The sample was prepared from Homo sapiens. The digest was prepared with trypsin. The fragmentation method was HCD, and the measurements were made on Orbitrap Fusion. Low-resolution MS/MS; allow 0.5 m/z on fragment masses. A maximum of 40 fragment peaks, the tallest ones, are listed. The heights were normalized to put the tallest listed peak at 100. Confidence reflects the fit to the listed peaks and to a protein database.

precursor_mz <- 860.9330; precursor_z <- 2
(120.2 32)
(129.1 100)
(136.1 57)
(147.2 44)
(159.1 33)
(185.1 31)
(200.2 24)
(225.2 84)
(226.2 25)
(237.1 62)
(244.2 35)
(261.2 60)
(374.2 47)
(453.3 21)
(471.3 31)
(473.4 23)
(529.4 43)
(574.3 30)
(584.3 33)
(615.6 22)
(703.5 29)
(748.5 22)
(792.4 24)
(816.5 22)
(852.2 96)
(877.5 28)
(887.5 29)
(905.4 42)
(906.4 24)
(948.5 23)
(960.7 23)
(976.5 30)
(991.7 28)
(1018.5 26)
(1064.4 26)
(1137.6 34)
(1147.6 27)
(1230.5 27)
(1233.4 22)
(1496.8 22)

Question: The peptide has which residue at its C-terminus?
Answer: That is lysine (K).

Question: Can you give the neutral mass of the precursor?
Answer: That works out to 1719.851 Da: (m/z − 1.00728) × 2.

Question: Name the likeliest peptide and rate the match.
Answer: HSMDLSYALETVLNK 99%

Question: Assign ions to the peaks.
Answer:
129.1 → y1-H2O
136.1 → Imm-Y
147.2 → y1
225.2 → b2
244.2 → y2-NH3
261.2 → y2
374.2 → y3
453.3 → b8^2+ or b4-H2O
471.3 → b4
473.4 → y4
574.3 → y5
584.3 → b5
703.5 → y6
792.4 → y14^2+
816.5 → y7
852.2 → parent-H2O^2+
877.5 → a8
887.5 → y8
905.4 → b8
906.4 → b8 M+1
1018.5 → b9
1137.6 → y10
1147.6 → b10
1230.5 → b11-H2O
1496.8 → y13

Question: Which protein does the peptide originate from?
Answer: Protein AAR2 homolog (AAR2, Q9Y312), residues 228 to 242.

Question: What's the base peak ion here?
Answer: For m/z 129.1, the assignment is y1-H2O: the last residue (K), charge 1+ after loss of water.

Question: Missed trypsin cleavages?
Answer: No missed sites.